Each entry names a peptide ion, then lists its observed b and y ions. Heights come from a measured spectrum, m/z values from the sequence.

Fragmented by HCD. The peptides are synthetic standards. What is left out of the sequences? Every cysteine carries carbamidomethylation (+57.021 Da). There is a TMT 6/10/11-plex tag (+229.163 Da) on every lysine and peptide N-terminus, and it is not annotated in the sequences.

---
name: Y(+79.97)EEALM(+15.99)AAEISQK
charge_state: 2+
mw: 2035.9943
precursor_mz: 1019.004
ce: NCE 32
Mz: [1564.809,1446.642,1435.766,1333.558,1306.724,1235.687,1204.516,1133.479,1122.603,1062.442,975.567,915.406,904.530,833.493,802.322,731.285,704.450,602.242,591.366,504.334,473.200,376.276]
height: [5.0,10.0,7.0,18.0,11.0,10.0,15.0,15.0,19.0,21.0,49.0,79.0,39.0,42.0,61.0,57.0,60.0,34.0,100.0,39.0,42.0,84.0]
assignment: ["y12","b10","y11","b9","y10","y9","b8","b7","y8","b6","y7","b5","y6","y5","b4","b3","y4","b2","y3","y2","b1","y1"]

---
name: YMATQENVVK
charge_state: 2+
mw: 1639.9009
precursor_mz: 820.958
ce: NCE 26
Mz: [1265.640,1248.682,1166.571,1117.641,1067.503,1046.604,953.460,945.557,824.417,817.498,696.359,688.456,595.311,574.413,524.274,475.344,393.234,376.276]
height: [39.0,35.0,36.0,32.0,24.0,34.0,29.0,21.0,20.0,24.0,25.0,36.0,40.0,14.0,46.0,48.0,56.0,100.0]
assignment: ["b9","y9","b8","y8","b7","y7","b6","y6","b5","y5","b4","y4","b3","y3","b2","y2","b1","y1"]

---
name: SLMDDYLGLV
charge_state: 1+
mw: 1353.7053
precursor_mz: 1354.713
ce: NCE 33
Mz: [1237.634,1124.550,1067.528,954.444,791.381,676.354,561.327,430.286,317.202]
height: [15.0,34.0,30.0,54.0,100.0,40.0,13.0,19.0,15.0]
assignment: ["b9","b8","b7","b6","b5","b4","b3","b2","b1"]

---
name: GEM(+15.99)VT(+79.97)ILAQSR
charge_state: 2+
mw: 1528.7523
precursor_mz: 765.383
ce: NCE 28
Mz: [1140.557,1069.520,687.415,662.338,574.331,563.270,461.247,416.234,390.210,287.192,262.151,175.119]
height: [8.0,17.0,100.0,17.0,43.0,8.0,53.0,35.0,15.0,11.0,22.0,33.0]
assignment: ["b8","b7","y6","b4","y5","b3","y4","b2","y3","b1","y2","y1"]

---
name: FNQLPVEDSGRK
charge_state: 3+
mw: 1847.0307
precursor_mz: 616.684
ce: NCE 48
Mz: [1316.668,1229.705,1116.621,1057.588,1019.568,920.500,829.477,791.457,732.424,676.430,619.340,615.356,589.398,558.814,532.377,491.282,460.754,396.232,377.239,376.276,338.719,295.203,266.692]
height: [2.0,1.0,21.0,2.0,3.0,3.0,2.0,5.0,22.0,31.0,100.0,2.0,3.0,12.0,2.0,86.0,2.0,9.0,64.0,71.0,67.0,3.0,2.0]
assignment: ["b10","y9","y8","b7","y7","y6","b5","y5","b4","y4","b3","y9^2","y3","y8^2","y2","b2","y6^2","y5^2","b1","y1","y4^2","y3^2","y2^2"]

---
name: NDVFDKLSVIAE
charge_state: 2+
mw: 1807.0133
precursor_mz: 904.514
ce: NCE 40
Mz: [1349.788,1290.746,1177.662,1103.651,988.624,830.987,820.404,795.469,738.927,705.377,689.393,675.398,645.877,631.366,589.335,558.308,459.240,344.213,219.098,148.060]
height: [2.0,3.0,4.0,3.0,8.0,2.0,73.0,10.0,26.0,15.0,89.0,38.0,39.0,3.0,40.0,27.0,100.0,22.0,6.0,4.0]
assignment: ["y10","b7","b6","y8","y7","b11^2","b5","b10^2","b9^2","b4","b8^2","y10^2","b7^2","y6","b6^2","b3","b2","b1","y2","y1"]

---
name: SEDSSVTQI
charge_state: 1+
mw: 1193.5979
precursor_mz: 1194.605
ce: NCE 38
Mz: [935.452,834.404,735.336,648.304,561.272,446.245,317.202]
height: [15.0,26.0,81.0,34.0,100.0,20.0,17.0]
assignment: ["b7","b6","b5","b4","b3","b2","b1"]